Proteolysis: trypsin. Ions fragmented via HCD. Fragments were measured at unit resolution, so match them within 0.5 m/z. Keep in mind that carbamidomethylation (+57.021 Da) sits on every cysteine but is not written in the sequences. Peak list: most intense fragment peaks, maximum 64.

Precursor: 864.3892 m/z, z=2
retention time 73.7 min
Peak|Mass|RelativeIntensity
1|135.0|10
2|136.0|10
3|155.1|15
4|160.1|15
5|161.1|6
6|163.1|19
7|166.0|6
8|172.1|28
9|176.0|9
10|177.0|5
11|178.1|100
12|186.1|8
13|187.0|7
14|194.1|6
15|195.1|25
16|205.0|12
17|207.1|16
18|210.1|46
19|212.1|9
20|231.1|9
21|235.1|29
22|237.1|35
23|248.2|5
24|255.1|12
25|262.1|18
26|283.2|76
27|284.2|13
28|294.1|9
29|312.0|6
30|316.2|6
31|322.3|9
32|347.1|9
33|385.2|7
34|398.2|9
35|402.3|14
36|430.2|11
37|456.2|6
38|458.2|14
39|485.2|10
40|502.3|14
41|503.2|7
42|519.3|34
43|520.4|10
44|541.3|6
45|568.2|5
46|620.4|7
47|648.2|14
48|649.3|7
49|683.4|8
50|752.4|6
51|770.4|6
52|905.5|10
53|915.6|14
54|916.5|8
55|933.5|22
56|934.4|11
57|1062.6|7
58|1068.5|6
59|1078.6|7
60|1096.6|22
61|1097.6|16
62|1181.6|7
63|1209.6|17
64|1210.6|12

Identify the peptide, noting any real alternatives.
- FGEDPHSYYLPGQFA: 99%

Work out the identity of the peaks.
237.1 y2 | 519.3 y5 | 205.0 b2 | 683.4 b6 | 770.4 b7 | 933.5 b8 | 1096.6 b9 | 1209.6 b10 | 347.1 y3-H2O | 502.3 y5-NH3 | 316.2 b3-H2O | 752.4 b7-H2O | 1078.6 b9-H2O | 905.5 a8 | 1068.5 a9 | 1181.6 a10 | 136.0 immonium Y | 520.4 y5 M+1 | 934.4 b8 M+1 | 1097.6 b9 M+1 | 1210.6 b10 M+1

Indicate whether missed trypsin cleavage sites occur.
No, none.

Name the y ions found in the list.
y2 and y5.